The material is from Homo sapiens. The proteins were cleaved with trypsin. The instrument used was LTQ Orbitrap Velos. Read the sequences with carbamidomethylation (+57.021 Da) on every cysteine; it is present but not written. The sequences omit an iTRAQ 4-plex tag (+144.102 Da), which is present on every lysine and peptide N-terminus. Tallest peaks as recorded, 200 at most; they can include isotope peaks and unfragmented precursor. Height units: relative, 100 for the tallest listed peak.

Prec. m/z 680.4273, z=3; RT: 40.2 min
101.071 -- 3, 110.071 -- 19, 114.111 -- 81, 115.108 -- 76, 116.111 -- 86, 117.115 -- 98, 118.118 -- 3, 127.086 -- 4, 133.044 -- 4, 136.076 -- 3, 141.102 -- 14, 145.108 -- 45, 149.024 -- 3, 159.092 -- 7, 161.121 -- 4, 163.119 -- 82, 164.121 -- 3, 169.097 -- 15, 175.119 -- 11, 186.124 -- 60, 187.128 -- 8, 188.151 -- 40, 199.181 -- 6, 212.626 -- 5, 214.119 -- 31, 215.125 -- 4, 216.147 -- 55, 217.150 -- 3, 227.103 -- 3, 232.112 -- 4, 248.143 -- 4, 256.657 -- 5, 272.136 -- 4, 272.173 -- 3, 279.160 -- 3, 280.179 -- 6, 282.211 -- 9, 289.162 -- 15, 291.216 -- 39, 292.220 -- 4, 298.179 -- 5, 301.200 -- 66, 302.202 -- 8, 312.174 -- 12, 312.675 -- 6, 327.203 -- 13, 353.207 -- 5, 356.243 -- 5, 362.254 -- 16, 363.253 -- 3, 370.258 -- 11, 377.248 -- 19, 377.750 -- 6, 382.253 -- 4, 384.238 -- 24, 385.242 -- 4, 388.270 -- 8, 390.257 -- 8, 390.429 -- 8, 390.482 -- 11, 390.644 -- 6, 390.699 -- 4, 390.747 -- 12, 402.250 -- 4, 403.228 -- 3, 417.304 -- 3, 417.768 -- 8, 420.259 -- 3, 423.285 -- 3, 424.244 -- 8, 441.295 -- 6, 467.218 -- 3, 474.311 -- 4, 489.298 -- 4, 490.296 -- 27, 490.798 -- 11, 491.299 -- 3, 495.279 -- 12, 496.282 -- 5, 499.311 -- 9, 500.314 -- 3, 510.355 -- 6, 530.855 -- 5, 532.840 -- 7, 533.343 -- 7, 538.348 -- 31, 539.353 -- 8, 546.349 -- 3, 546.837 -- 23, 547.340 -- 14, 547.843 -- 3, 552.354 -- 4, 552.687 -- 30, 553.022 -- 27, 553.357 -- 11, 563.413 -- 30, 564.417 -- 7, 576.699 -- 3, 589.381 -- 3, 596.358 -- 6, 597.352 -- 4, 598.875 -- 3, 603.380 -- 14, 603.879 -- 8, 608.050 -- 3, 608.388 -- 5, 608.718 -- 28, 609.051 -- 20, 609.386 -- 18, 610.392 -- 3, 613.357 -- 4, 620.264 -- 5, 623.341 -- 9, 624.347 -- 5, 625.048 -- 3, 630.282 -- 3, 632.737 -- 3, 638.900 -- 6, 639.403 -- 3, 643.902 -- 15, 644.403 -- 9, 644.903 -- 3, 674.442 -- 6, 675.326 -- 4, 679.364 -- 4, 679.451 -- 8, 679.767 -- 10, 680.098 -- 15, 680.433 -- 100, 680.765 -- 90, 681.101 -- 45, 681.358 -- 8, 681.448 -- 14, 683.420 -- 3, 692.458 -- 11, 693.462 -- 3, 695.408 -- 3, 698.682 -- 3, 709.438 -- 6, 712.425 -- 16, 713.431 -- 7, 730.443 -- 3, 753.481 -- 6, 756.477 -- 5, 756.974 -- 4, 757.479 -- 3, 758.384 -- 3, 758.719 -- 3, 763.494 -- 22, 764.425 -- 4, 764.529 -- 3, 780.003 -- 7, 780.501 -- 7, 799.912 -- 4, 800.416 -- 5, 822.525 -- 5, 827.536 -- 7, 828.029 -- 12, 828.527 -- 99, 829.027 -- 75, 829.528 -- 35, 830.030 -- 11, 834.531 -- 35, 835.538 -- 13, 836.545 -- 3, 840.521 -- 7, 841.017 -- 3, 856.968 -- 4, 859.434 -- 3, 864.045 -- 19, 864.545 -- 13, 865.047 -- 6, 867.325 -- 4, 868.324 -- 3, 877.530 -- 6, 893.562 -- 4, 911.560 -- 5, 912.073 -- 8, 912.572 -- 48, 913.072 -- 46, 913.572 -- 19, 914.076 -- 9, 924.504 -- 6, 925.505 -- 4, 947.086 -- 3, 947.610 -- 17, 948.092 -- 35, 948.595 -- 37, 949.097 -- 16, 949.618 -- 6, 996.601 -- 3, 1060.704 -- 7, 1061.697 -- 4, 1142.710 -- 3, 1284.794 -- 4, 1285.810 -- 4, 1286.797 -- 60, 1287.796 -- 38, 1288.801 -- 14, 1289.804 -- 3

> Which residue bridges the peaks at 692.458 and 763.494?
Spacing 71.036 -> alanine (A), residue mass 71.037.

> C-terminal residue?
K = lysine.

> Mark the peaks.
{"291.216": "y(1)", "563.413": "y(2)", "282.211": "y(2)^2+", "692.458": "y(3)", "763.494": "y(4)", "382.253": "y(4)^2+", "834.531": "y(5)", "417.768": "y(5)^2+", "947.610": "y(6)", "474.311": "y(6)^2+", "1060.704": "y(7)", "530.855": "y(7)^2+", "1286.797": "y(9)", "643.902": "y(9)^2+", "780.003": "y(10)^2+", "828.527": "y(11)^2+", "552.687": "y(11)^3+", "864.045": "y(12)^2+", "912.572": "y(13)^2+", "608.718": "y(13)^3+", "216.147": "b(1)", "384.238": "b(3)", "377.248": "b(5)^2+", "490.296": "b(7)^2+", "546.837": "b(8)^2+", "603.380": "b(9)^2+", "638.900": "b(10)^2+", "674.442": "y(3)-H2O", "188.151": "a(1)", "356.243": "a(3)", "680.433": "p^3+", "141.102": "int(PA-CO)", "169.097": "int(PA)", "227.103": "int(PE)", "370.258": "int(PK)", "402.250": "int(EK)", "441.295": "int(APK)", "538.348": "int(PAPK)", "596.358": "int(PKPE)", "709.438": "int(PKPEL)", "822.525": "int(PKPELI)", "145.108": "intact tag", "114.111": "reporter ion", "115.108": "reporter ion", "116.111": "reporter ion", "117.115": "reporter ion", "118.118": "reporter ion M+1", "217.150": "b(1) M+1", "292.220": "y(1) M+1", "377.750": "b(5)^2+ M+1", "385.242": "b(3) M+1", "490.798": "b(7)^2+ M+1", "491.299": "b(7)^2+ M+2", "539.353": "int(PAPK) M+1", "547.340": "b(8)^2+ M+1", "547.843": "b(8)^2+ M+2", "553.022": "y(11)^3+ M+1", "553.357": "y(11)^3+ M+2", "564.417": "y(2) M+1", "603.879": "b(9)^2+ M+1", "609.051": "y(13)^3+ M+1", "609.386": "y(13)^3+ M+2", "639.403": "b(10)^2+ M+1", "644.403": "y(9)^2+ M+1", "644.903": "y(9)^2+ M+2", "680.765": "p^3+ M+1", "681.101": "p^3+ M+2", "693.462": "y(3) M+1", "780.501": "y(10)^2+ M+1", "829.027": "y(11)^2+ M+1", "829.528": "y(11)^2+ M+2", "830.030": "y(11)^2+ M+3", "835.538": "y(5) M+1", "836.545": "y(5) M+2", "864.545": "y(12)^2+ M+1", "865.047": "y(12)^2+ M+2", "913.072": "y(13)^2+ M+1", "913.572": "y(13)^2+ M+2", "914.076": "y(13)^2+ M+3", "1287.796": "y(9) M+1", "1288.801": "y(9) M+2", "1289.804": "y(9) M+3"}

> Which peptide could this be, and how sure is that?
APAPKPELIAAEKK - 99%